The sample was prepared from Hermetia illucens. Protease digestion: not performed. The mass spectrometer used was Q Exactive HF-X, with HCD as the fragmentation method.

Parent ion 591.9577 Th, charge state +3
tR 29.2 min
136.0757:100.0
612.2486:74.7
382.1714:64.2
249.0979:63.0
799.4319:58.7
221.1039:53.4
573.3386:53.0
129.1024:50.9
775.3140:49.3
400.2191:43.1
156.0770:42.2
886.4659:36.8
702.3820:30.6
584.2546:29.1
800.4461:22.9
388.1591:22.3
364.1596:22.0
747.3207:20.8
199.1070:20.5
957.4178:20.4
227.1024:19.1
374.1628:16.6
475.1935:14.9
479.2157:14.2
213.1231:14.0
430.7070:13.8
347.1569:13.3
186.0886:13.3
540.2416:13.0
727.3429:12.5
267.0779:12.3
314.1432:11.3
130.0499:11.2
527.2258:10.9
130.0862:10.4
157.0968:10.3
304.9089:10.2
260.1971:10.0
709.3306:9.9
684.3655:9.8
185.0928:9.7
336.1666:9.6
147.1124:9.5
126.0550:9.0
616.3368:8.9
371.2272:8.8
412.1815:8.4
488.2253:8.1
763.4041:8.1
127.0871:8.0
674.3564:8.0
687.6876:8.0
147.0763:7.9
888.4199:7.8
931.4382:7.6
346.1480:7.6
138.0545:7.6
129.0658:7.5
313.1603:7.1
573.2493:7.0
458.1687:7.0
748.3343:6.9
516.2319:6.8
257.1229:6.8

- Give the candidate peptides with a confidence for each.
  [Gln->pyro-Glu]-QHPEHYISPEGGAQIK
Probability correct: 99%

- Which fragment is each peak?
  immonium Y = 136.08, b5 = 612.25, b2 = 249.10, y8 = 799.43, a2 = 221.10, y6 = 573.34, y1-H2O = 129.10, b6 = 775.31, y8++ = 400.22, y9 = 886.47, y7 = 702.38, a5 = 584.25, b6++ = 388.16, internal HPE = 364.16, a6 = 747.32, internal PE-CO = 199.11, b8-H2O = 957.42, internal PE = 227.10, b4 = 475.19, b8-H2O++ = 479.22, internal GGA = 186.09, internal PEGGAQ = 540.24, internal PEHYIS = 727.34, internal GGAQ = 314.14, internal PEHY = 527.23, y1-NH3 = 130.09, internal SP-CO = 157.10, y2 = 260.20, y7-H2O = 684.37, internal SP = 185.09, y1 = 147.11, y3-NH3 = 371.23, internal PEGGA = 412.18, b8++ = 488.23, b3 = 346.15, internal GA = 129.07, b4-NH3 = 458.17, internal GAQ = 257.12

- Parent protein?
  Pupal cuticle protein Edg-78E (HERILL_LOCUS13163, A0A7R8YZN9), residues 19 to 34.

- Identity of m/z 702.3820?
  Ion y7 is the peak at m/z 702.3820: the last 7 residues (EGGAQIK), charge 1+.